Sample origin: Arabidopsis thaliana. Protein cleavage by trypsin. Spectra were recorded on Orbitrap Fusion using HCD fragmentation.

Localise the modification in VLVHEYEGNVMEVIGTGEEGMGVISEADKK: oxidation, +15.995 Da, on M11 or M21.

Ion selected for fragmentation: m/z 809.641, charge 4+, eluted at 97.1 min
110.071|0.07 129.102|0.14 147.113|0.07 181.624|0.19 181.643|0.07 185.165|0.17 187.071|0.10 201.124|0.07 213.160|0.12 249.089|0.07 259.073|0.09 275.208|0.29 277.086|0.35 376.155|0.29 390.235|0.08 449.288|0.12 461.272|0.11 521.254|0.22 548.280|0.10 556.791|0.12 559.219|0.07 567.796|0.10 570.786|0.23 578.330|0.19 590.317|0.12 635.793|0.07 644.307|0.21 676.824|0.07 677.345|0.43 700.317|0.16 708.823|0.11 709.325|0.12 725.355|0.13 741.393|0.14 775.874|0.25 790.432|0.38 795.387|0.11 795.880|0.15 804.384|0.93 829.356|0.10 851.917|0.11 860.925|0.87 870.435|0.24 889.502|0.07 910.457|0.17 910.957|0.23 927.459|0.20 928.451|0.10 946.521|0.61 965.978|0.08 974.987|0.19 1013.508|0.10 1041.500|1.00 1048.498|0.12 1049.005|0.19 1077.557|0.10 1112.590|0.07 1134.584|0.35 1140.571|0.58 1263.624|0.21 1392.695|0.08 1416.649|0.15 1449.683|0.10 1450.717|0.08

The site is M11, that is, VLVHEYEGNVM[Oxidation]EVIGTGEEGMGVISEADKK. The ion evidence from y16^2 at 804.384, y17^2 at 860.925 and y11 at 1134.584 matches a modified M11 and not a modification on M21.

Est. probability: 99%
Ion assignments: 147.113 [y1], 275.208 [y2], 390.235 [y3], 461.272 [y4], 590.317 [y5], 677.345 [y6], 790.432 [y7], 889.502 [y8], 946.521 [y9], 1077.557 [y10], 1134.584 [y11], 567.796 [y11^2], 1263.624 [y12], 1449.683 [y14], 725.355 [y14^2], 775.874 [y15^2], 804.384 [y16^2], 860.925 [y17^2], 910.457 [y18^2], 974.987 [y19^2], 1048.498 [y20^2], 213.160 [b2], 449.288 [b4], 578.330 [b5], 741.393 [b6], 870.435 [b7], 927.459 [b8], 1041.500 [b9], 521.254 [b9^2], 1140.571 [b10], 570.786 [b10^2], 644.307 [b11^2], 1416.649 [b12], 708.823 [b12^2], 129.102 [y1-H2O], 851.917 [y17-H2O^2], 965.978 [y19-H2O^2], 635.793 [b11-NH3^2], 700.317 [b12-NH3^2], 185.165 [a2], 1013.508 [a9], 187.071 [internal-EG], 201.124 [internal-IS], 249.089 [internal-M[Oxidation]E-CO], 259.073 [internal-M[Oxidation]E-H2O], 277.086 [internal-M[Oxidation]E], 376.155 [internal-VM[Oxidation]E], 559.219 [internal-HEYE], 110.071 [immonium H], 709.325 [b12^2 M+1], 910.957 [y18^2 M+1], 1049.005 [y20^2 M+1]